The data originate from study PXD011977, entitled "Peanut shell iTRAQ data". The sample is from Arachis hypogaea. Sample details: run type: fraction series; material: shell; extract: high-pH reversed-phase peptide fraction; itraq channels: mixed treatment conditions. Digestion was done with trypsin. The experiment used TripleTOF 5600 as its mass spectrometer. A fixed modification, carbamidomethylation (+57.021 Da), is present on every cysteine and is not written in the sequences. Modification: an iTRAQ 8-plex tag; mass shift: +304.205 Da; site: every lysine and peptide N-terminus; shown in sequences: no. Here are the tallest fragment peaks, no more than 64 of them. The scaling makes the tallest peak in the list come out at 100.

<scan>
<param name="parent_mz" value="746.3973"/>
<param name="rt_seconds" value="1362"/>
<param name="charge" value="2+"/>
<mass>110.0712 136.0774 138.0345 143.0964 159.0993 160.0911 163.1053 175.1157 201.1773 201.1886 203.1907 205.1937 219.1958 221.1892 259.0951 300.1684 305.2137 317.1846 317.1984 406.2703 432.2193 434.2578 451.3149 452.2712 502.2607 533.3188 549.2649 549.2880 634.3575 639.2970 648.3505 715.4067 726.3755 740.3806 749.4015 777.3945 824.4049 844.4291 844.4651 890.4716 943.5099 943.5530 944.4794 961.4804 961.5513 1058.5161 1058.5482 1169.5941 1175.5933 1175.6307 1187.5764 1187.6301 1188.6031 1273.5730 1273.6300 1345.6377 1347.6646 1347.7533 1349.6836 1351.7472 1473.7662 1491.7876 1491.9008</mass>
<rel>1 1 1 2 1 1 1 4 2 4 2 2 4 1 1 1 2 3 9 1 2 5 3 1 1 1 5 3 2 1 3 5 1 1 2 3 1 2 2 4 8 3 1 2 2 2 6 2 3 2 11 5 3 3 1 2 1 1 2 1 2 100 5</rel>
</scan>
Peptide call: EDVELAVDAAR (almost certain)
Share of listed intensity explained: 62%; Bond coverage: 8 of 10; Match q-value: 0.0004; Observed mass: 1490.780 Da; Residues whose order the peaks leave open: A6-V7
Fragment matches:
175.1157 y1
300.1684 y3-NH3
305.2137 tag ion
317.1984 y3
432.2193 y4
434.2578 b1
549.2880 b2
648.3505 b3
715.4067 y7
749.4015 a4
777.3945 b4
844.4651 y8
890.4716 b5
943.5099 y9
1058.5482 y10
1175.5933 b8
1491.7876 precursor